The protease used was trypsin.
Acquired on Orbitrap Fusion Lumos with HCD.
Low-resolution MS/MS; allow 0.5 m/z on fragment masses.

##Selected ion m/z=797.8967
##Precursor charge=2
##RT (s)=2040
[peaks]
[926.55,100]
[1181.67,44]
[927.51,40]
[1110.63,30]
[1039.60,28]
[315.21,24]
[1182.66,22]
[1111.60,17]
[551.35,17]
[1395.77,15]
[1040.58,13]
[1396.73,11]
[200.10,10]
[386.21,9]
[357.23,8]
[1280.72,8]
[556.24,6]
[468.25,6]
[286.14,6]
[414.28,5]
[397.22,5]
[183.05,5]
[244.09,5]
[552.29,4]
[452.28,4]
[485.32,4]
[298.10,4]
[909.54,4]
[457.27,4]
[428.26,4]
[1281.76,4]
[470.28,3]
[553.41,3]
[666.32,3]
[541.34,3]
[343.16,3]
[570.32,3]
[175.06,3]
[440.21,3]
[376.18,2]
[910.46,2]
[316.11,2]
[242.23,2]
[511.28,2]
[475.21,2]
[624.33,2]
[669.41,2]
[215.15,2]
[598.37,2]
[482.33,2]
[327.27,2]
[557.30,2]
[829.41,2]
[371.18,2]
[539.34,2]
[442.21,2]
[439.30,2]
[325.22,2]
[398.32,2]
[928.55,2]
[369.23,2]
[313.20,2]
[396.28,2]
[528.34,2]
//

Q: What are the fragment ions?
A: {"175.06": "y1 +R", "452.28": "y3 +YN", "551.35": "y4 +V", "666.32": "y5 +D", "829.41": "y6 +Y", "926.55": "y7 +P", "1039.60": "y8 +L", "1110.63": "y9 +A", "1181.67": "y10 +A", "1280.72": "y11 +V", "1395.77": "y12 +D", "200.10": "b2 +AQ", "315.21": "b3 +D", "414.28": "b4 +V", "485.32": "b5 +A", "669.41": "b7 +AL", "909.54": "y7-NH3", "511.28": "y8-H2O++", "183.05": "b2-NH3", "298.10": "b3-NH3", "396.28": "b4-H2O", "397.22": "b4-NH3", "468.25": "b5-NH3", "539.34": "b6-NH3", "386.21": "a4", "457.27": "a5", "398.32": "b4-NH3 isotope", "552.29": "y4 isotope", "910.46": "y7-NH3 isotope", "927.51": "y7 isotope", "1040.58": "y8 isotope", "1111.60": "y9 isotope", "1182.66": "y10 isotope", "1281.76": "y11 isotope", "1396.73": "y12 isotope"}

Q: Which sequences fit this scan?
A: AQDVAALPYDVYNR
Confidence in the match: 0.99

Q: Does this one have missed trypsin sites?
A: It has none.

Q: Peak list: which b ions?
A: b2, b3, b4, b5 and b7.

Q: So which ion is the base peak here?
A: At m/z 926.55: y7, corresponding to the last 7 residues (PYDVYNR), charge 1+.

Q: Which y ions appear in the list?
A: y1, y3, y4, y5, y6, y7, y8, y9, y10, y11 and y12.